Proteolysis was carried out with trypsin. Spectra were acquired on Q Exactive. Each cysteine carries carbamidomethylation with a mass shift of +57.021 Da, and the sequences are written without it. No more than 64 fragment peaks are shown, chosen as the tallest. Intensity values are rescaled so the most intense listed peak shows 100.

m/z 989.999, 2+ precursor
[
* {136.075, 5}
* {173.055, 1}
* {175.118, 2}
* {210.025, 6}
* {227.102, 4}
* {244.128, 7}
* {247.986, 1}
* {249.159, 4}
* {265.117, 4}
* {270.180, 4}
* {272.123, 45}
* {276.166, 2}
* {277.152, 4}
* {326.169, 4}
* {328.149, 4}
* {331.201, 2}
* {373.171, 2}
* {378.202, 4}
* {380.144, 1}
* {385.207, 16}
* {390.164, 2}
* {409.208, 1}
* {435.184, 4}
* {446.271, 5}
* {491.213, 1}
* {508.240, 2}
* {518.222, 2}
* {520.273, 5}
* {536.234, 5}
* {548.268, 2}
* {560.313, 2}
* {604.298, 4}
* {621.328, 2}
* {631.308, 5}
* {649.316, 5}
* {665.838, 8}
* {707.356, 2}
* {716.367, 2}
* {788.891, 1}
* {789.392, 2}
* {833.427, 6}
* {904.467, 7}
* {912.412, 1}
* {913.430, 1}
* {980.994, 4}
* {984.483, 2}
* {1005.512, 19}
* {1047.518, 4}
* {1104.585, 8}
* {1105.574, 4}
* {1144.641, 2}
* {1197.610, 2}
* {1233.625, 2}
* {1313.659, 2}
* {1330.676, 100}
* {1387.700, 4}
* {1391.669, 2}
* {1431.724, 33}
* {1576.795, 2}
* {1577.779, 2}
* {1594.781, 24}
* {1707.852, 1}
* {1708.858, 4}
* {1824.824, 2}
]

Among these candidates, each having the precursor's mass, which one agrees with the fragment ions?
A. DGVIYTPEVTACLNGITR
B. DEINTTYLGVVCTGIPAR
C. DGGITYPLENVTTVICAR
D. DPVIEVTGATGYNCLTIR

DGVIYTPEVTACLNGITR, option A.

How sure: very high, 99%
Ion assignments: 136.08 (Imm-Y); 173.06 (b2); 175.12 (y1); 227.10 (int(PE)); 244.13 (a3); 249.16 (int(IY-CO)); 265.12 (int(YT)); 270.18 (int(GVI)); 272.12 (b3); 276.17 (y2); 277.15 (int(IY)); 326.17 (int(PEV)); 328.15 (int(TPE)); 378.20 (int(IYT)); 385.21 (b4); 446.27 (y4); 491.21 (int(YTPE)); 520.27 (a5); 548.27 (b5); 560.31 (y5); 631.31 (b6-H2O); 649.32 (b6); 665.84 (y12^2); 707.36 (y13-H2O^2); 716.37 (y13^2); 788.89 (y14-H2O^2); 789.39 (y14-H2O^2 iso1); 833.43 (y7); 904.47 (y8); 980.99 (p-H2O^2); 1005.51 (y9); 1104.59 (y10); 1233.63 (y11); 1313.66 (y12-NH3); 1330.68 (y12); 1431.72 (y13); 1594.78 (y14)